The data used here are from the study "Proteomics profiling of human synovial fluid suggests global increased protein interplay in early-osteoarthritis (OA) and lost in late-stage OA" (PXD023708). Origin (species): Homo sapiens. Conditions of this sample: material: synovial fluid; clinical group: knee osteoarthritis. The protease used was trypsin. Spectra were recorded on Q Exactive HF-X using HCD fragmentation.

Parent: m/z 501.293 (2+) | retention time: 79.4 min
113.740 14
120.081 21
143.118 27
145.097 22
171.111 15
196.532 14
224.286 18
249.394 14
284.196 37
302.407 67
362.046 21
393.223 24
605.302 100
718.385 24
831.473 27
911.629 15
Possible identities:
  GIIIPDFAR (99%)
PTMs: none | Molecular formula: C47H76N12O12 | Calculated mass: 1000.5706 Da | Bonds covered: 4 of 8 | Protein match: Apolipoprotein B-100 (APOB, P04114) | Location: 888-896 | Protein's organism: Homo sapiens | Precursor neutral mass: 1000.571 Da | Termini: one end was not made by the enzyme | Residues the ladder does not order: G1-I2, P5-D6, F7-R9
Ion assignments: y(5) (605.302), b(3) (284.196), y(7) (831.473), a(2) (143.118), y(6) (718.385), y(3) (393.223), imm(F) (120.081), b(2) (171.111)